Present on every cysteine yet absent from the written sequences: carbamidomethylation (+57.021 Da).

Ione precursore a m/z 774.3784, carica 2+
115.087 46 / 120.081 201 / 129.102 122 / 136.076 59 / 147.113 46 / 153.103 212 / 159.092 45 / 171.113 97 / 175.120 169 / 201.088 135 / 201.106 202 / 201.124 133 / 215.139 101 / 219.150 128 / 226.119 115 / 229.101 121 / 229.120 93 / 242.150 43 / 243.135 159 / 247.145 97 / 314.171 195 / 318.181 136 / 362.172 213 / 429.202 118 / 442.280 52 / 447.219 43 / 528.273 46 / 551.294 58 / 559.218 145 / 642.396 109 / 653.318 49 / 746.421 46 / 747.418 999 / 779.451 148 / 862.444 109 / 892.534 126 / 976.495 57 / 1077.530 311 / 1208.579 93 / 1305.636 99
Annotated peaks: 175.120 is y1+ +R, 551.294 is y4+ +NYV, 747.418 is y6+ +PV, 862.444 is y7+ +D, 976.495 is y8+ +N, 1077.530 is y9+ +T, 1208.579 is y10+ +M, 1305.636 is y11+ +P, 653.318 is y11++, 243.135 is b2+ +LE, 215.139 is a2+, 201.106 is internal PM-CO, 229.101 is internal PM, 559.218 is internal PMTND, 136.076 is imm(Y)
Best candidate: LEPMTNDPVNYVR, 99%
Chemical formula: C67H106N18O22S
Calculated monoisotopic mass: 1546.7450 Da
Mass error: -1.8 ppm
Explained intensity: 50%
Protein: 26S proteasome non-ATPase regulatory subunit 1 (PSMD1, Q99460)
Location: 672-684
Residues the ladder does not order: L1-E2, P8-V9, N10-V12

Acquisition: The specimen is from Homo sapiens. Peptide fragmentation: HCD.